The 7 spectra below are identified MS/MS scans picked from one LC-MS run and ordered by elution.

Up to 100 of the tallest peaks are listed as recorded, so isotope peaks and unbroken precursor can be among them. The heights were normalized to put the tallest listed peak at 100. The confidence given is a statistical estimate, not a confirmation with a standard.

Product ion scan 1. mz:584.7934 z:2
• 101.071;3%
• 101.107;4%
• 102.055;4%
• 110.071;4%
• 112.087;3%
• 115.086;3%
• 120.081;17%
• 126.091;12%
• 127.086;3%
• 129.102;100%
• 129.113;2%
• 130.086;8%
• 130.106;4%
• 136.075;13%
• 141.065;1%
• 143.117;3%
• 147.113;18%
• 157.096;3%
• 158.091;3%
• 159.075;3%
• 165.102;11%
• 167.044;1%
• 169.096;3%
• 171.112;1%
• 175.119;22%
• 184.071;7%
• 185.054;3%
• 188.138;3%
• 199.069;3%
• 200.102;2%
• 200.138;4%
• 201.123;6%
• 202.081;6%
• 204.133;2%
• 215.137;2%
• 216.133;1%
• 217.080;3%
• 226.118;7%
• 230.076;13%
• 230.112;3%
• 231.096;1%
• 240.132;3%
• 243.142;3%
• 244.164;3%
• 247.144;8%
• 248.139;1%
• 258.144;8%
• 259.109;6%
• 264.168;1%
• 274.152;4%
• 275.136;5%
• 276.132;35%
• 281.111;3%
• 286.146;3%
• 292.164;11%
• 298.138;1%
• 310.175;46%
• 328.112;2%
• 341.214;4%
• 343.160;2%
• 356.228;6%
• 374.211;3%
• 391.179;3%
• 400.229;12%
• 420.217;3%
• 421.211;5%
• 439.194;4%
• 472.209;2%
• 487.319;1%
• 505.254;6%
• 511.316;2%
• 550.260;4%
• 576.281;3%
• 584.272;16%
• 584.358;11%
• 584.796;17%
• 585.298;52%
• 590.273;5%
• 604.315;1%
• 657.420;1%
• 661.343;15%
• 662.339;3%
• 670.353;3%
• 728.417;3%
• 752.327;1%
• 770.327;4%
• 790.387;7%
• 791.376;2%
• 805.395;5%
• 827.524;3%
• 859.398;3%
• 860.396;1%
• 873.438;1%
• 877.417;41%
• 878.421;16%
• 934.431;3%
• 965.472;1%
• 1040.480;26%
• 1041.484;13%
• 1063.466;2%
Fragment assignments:
- 877.417: y_8+
- 1040.480: y_9+
- 175.119: y_1+
- 878.421: y_8+ M+1
- 661.343: y_6+
- 1041.484: y_9+ M+1
- 136.075: imm. Y
- 292.164: b_2+
- 790.387: y_7+
- 505.254: y_4+
- 275.136: b_2-NH3+
- 102.055: imm. E
- 101.107: a_1+
- 274.152: b_2-H2O+
- 101.071: imm. Q
- 112.087: imm. R-NH3
- 374.211: y_3+
- 576.281: precursor-NH3++
- 158.091: y_1-NH3+
- 129.113: imm. R
- 264.168: a_2+
Match: KYSEGVMAQR
Certainty: very strong
Monoisotopic mass: 1167.5706 Da
Precursor mass error: +1.4 ppm
Bond coverage: 7 of 9
Order not fixed by the main ion series: G5-V6, A8-Q9

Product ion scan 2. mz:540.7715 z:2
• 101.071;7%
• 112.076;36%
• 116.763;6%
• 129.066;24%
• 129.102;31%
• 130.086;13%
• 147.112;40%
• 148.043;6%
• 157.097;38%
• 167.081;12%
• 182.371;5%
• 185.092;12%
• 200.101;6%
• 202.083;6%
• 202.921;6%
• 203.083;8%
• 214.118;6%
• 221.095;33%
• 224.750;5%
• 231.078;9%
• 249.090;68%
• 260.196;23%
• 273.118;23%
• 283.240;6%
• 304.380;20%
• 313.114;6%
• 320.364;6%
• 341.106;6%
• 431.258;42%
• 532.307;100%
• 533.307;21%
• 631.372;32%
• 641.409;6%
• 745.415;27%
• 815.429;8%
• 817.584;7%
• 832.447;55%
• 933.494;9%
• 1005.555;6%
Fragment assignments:
- 532.307: y_5+
- 249.090: b_2+
- 832.447: y_8+
- 431.258: y_4+
- 147.112: y_1+
- 221.095: a_2+
- 631.372: y_6+
- 129.102: y_1-H2O+
- 745.415: y_7+
- 273.118: int(TGN)
- 260.196: y_2+
- 533.307: y_5+ M+1
- 130.086: y_1-NH3+
- 185.092: b_2-CH4SO+
- 933.494: y_9+
- 231.078: b_2-H2O+
- 202.083: int(SN)
- 214.118: int(NV)
Match: M[Oxidation]TSNVTGNLK
Certainty: very strong
Monoisotopic mass: 1079.5281 Da
Precursor mass error: +0.3 ppm
Bond coverage: 8 of 9
Order not fixed by the main ion series: G7-N8

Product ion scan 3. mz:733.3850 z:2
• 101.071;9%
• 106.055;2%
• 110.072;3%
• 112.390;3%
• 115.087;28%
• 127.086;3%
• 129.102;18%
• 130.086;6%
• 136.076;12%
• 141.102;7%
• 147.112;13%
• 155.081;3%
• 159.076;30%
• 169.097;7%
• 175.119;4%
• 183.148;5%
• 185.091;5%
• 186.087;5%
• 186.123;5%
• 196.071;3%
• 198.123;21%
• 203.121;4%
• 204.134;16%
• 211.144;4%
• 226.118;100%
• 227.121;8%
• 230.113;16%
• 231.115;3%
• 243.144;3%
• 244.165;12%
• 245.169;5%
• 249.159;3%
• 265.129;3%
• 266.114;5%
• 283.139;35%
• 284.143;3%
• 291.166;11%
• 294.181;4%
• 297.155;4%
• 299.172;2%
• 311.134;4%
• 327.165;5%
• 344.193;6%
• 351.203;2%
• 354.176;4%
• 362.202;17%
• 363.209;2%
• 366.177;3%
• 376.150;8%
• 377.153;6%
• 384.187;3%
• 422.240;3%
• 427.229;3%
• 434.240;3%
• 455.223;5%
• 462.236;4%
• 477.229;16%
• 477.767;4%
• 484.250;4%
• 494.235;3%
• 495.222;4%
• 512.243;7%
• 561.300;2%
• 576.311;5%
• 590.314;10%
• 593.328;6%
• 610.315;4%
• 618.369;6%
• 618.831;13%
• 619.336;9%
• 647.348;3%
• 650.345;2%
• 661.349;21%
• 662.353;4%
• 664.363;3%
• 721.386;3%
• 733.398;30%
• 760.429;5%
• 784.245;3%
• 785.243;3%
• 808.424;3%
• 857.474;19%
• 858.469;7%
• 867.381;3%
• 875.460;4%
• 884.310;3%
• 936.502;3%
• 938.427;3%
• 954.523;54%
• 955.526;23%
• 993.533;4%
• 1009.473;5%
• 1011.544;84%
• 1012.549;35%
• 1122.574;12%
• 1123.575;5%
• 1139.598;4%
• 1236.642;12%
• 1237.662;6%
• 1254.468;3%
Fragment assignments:
- 226.118: int(PQ)
- 1011.544: y_11+
- 954.523: y_10+
- 1012.549: y_11+ M+1
- 283.139: int(PQG)
- 159.076: b_2+
- 955.526: y_10+ M+1
- 661.349: y_7+
- 198.123: int(PQ-CO)
- 857.474: y_9+
- 129.102: y_1-H2O+
- 362.202: y_4+
- 477.229: y_5+
- 204.134: y_2+
- 230.113: b_3+
- 618.831: y_13++
- 147.112: y_1+
- 1122.574: y_12-NH3+
- 291.166: y_3+
- 590.314: y_6+
- 619.336: y_13++ M+1
- 101.071: imm. Q
- 227.121: int(PQ) M+1
- 169.097: int(AP)
- 512.243: b_6+
- 141.102: int(AP-CO)
- 593.328: int(PPVALD)
- 130.086: y_1-NH3+
- 344.193: y_4-H2O+
- 576.311: int(PQGPPV)
- 327.165: b_4+
- 1123.575: y_12-NH3+ M+1
- 455.223: b_5+
- 186.123: y_2-H2O+
- 186.087: int(QG)
- 297.155: int(APQ)
- 1139.598: y_12+
- 610.315: y_13-NH3++
- 662.353: y_7+ M+1
- 484.250: a_6+
- 354.176: int(GAPQ)
- 294.181: int(PPV)
- 495.222: b_6-NH3+
- 477.767: y_10++
- 993.533: y_11-H2O+
- 127.086: int(GP-CO)
- 494.235: b_6-H2O+
- 155.081: int(GP)
- 231.115: b_3+ M+1
- 284.143: int(PQG) M+1
- 427.229: a_5+
- 363.209: y_4+ M+1
- 561.300: y_12-H2O++
- 299.172: a_4+
- 351.203: int(GPPV)
Match: TGAPQGPPVALDASGK
Certainty: very strong
Monoisotopic mass: 1464.7573 Da
Precursor mass error: -1.2 ppm
Bond coverage: 13 of 15
Order not fixed by the main ion series: T1-G2, P8-V9

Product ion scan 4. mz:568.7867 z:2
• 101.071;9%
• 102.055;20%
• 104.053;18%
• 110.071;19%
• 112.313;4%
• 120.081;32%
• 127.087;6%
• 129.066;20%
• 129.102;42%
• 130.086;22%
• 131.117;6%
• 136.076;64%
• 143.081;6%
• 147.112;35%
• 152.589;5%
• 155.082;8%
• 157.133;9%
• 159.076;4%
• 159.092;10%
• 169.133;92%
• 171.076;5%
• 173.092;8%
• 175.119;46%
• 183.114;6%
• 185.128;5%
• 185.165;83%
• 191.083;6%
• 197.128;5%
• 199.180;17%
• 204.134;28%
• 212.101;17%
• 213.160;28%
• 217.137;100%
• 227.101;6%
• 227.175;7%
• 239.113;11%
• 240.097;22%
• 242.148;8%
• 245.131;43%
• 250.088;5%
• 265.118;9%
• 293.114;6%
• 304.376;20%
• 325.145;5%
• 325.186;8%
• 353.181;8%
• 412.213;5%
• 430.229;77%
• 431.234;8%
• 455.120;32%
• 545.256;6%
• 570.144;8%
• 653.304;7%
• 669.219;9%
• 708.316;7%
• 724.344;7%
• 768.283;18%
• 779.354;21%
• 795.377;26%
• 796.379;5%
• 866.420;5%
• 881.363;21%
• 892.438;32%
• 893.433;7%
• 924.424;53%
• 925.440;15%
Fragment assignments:
- 217.137: a_2+
- 430.229: y_4+
- 136.076: imm. Y
- 245.131: b_2+
- 129.102: y_1-H2O+
- 147.112: y_1+
- 892.438: y_8+
- 204.134: y_2+
- 130.086: y_1-NH3+
- 779.354: y_7+
- 102.055: imm. E
- 104.053: imm. M
- 431.234: y_4+ M+1
- 708.316: y_6+
- 545.256: y_5+
- 412.213: y_4-H2O+
Match: IMLAYDPEGK
Certainty: very strong
Monoisotopic mass: 1135.5583 Da
Precursor mass error: +0.4 ppm
Bond coverage: 7 of 9
Order not fixed by the main ion series: I1-M2, P7-E8

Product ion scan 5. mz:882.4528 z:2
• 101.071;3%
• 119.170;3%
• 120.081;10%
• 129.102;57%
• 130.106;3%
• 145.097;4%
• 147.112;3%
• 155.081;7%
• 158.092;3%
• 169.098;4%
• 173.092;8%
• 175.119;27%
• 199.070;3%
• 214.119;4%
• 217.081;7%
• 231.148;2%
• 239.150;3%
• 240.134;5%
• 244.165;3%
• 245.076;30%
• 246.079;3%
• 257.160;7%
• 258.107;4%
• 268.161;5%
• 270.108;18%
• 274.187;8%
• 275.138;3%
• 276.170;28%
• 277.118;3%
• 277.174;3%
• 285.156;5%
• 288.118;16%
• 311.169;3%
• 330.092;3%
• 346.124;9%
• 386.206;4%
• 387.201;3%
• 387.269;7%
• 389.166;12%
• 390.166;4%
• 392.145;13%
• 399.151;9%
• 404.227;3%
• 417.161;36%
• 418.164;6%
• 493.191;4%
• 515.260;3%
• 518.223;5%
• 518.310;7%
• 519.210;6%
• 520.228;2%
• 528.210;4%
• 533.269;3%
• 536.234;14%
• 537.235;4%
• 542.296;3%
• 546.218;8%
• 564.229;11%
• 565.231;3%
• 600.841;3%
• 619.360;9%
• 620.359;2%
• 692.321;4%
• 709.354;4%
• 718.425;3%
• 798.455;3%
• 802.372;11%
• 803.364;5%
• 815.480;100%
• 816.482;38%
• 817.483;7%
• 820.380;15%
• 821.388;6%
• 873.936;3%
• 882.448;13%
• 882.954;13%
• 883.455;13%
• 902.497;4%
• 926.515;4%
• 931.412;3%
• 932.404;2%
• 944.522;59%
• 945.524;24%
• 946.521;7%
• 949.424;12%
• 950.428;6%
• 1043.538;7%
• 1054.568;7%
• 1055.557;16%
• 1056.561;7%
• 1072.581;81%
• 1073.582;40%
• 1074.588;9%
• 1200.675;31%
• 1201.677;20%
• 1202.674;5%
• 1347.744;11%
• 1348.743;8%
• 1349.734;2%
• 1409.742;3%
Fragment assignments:
- 815.480: y_7+
- 1072.581: y_9+
- 944.522: y_8+
- 1073.582: y_9+ M+1
- 816.482: y_7+ M+1
- 417.161: b_4+
- 1200.675: y_10+
- 245.076: int(DE)
- 276.170: int(FK)
- 175.119: y_1+
- 945.524: y_8+ M+1
- 1201.677: y_10+ M+1
- 270.108: b_3-H2O+
- 1055.557: y_9-NH3+
- 288.118: b_3+
- 820.380: b_7+
- 536.234: a_5+
- 882.954: precursor++ M+1
- 882.448: precursor++
- 883.455: precursor++ M+2
- 392.145: int(DEF)
- 949.424: b_8+
- 389.166: a_4+
- 1347.744: y_11+
- 802.372: b_7-H2O+
- 564.229: b_5+
- 120.081: imm. F
- 619.360: y_5+
- 399.151: b_4-H2O+
- 346.124: int(TDE)
- 1074.588: y_9+ M+2
- 546.218: b_5-H2O+
- 274.187: y_2+
- 173.092: b_2+
- 1348.743: y_11+ M+1
- 1056.561: y_9-NH3+ M+1
- 817.483: y_7+ M+2
- 1054.568: y_9-H2O+
- 155.081: b_2-H2O+
- 217.081: int(TD)
- 257.160: y_2-NH3+
- 387.269: y_3+
- 518.310: y_4+
- 946.521: y_8+ M+2
- 950.428: b_8+ M+1
- 418.164: b_4+ M+1
- 821.388: b_7+ M+1
- 1202.674: y_10+ M+2
- 145.097: a_2+
- 493.191: int(TDEF)
- 390.166: a_4+ M+1
- 258.107: int(QE)
- 537.235: a_5+ M+1
- 926.515: y_8-H2O+
- 692.321: b_6+
- 565.231: b_5+ M+1
- 873.936: precursor-NH3++
- 798.455: y_7-NH3+
- 404.227: int(FKQ)
- 718.425: y_6+
- 277.118: int(EF)
- 277.174: int(FK) M+1
- 600.841: y_10++
- 101.071: imm. Q
- 246.079: int(DE) M+1
- 158.092: y_1-NH3+
- 199.070: int(TD-H2O)
- 542.296: int(PVTMI)
- 931.412: b_8-H2O+
- 533.269: int(EFKQ)
- 620.359: y_5+ M+1
Match: ATDEFKQEPVTMIVR
Certainty: very strong
Monoisotopic mass: 1762.8924 Da
Precursor mass error: -0.7 ppm
Bond coverage: 13 of 14
Order not fixed by the main ion series: A1-T2

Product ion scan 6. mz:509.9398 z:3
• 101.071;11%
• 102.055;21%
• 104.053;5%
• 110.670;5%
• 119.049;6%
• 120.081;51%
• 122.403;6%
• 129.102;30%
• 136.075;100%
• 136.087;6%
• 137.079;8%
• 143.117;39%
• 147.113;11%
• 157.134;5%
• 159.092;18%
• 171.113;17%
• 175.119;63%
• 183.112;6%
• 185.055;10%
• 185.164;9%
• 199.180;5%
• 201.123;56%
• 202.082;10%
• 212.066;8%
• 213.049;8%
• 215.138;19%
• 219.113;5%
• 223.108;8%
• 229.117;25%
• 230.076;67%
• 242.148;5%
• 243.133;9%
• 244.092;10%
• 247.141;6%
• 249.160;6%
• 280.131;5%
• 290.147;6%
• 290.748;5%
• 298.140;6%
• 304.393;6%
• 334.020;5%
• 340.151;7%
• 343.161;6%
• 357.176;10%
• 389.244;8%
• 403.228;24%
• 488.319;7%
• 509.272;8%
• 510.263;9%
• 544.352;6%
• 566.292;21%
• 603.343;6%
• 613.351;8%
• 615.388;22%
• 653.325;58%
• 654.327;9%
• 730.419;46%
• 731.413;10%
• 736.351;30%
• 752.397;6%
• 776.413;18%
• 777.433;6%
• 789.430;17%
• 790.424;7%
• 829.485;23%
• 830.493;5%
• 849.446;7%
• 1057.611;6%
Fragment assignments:
- 136.075: imm. Y
- 175.119: y_1+
- 653.325: y_5+
- 403.228: y_3+
- 566.292: y_4+
- 102.055: imm. E
- 776.413: b_6+
- 654.327: y_5+ M+1
- 137.079: imm. Y M+1
- 613.351: b_5+
- 752.397: y_6+
- 290.147: y_2+
Match: KLEELYVSYLDR
Certainty: very strong
Monoisotopic mass: 1526.7981 Da
Precursor mass error: -0.3 ppm
Bond coverage: 7 of 11
Order not fixed by the main ion series: K1-L5

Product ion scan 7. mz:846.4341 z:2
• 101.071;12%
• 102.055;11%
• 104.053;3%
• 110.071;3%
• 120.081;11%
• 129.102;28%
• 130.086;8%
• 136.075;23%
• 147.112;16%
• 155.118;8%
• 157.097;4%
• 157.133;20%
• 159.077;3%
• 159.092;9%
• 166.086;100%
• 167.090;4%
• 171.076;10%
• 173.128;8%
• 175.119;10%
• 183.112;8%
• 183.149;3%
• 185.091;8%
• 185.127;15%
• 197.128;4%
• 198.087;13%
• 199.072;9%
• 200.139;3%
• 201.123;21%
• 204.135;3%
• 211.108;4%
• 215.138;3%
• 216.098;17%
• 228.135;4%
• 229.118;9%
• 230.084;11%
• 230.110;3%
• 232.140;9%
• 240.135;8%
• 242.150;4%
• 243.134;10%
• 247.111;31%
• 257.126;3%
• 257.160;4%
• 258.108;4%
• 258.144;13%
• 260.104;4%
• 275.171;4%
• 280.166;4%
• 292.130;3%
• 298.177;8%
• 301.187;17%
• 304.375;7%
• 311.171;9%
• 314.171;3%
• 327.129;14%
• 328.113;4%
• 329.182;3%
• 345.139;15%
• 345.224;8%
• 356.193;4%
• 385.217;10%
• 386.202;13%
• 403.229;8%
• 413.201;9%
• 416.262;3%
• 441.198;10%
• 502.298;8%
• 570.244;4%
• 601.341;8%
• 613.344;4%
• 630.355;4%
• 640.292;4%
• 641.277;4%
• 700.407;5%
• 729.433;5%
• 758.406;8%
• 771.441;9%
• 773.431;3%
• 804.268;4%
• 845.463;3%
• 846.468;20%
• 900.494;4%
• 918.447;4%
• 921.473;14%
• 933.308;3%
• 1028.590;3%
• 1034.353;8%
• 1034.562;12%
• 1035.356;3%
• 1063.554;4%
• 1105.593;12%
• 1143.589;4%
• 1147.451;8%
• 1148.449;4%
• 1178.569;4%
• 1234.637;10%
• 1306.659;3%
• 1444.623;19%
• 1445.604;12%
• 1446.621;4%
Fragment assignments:
- 129.102: y_1-H2O+
- 136.075: imm. Y
- 216.098: b_2+
- 147.112: y_1+
- 345.139: b_3+
- 921.473: y_7+
- 327.129: b_3-H2O+
- 386.202: y_3-NH3+
- 198.087: b_2-H2O+
- 258.144: y_2-NH3+
- 1105.593: y_9+
- 101.071: a_1+
- 1034.562: y_8+
- 102.055: imm. E
- 385.217: y_3-H2O+
- 441.198: b_4-NH3+
- 1234.637: y_10+
- 199.072: b_2-NH3+
- 130.086: y_1-NH3+
- 403.229: y_3+
- 758.406: y_6+
- 502.298: y_4+
- 328.113: b_3-NH3+
- 630.355: y_5+
- 275.171: y_2+
- 641.277: b_6-NH3+
- 257.160: y_2-H2O+
- 356.193: int(QQV)
- 640.292: b_6-H2O+
- 570.244: b_5-NH3+
- 314.171: int(IEA)
Match: QSEIEALYQQVQQK
Certainty: very strong
Monoisotopic mass: 1690.8526 Da
Precursor mass error: +0.6 ppm
Bond coverage: 12 of 13
Order not fixed by the main ion series: Q1-S2

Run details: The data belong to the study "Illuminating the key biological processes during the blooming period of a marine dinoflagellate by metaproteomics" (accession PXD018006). The sample was taken from Prorocentrum donghaiense. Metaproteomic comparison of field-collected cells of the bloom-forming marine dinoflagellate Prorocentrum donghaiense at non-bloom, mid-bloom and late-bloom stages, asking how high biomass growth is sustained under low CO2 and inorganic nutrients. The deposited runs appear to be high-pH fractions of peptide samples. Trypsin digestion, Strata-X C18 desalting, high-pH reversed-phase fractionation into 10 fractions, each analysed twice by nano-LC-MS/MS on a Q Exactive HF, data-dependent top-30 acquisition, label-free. Sample details: material: cells (field phytoplankton); setting: coastal sea, dinoflagellate bloom area; extract: tryptic peptides, high-pH reversed-phase fraction. Proteins were proteolysed with trypsin. Acquisition: HCD on Q Exactive HF.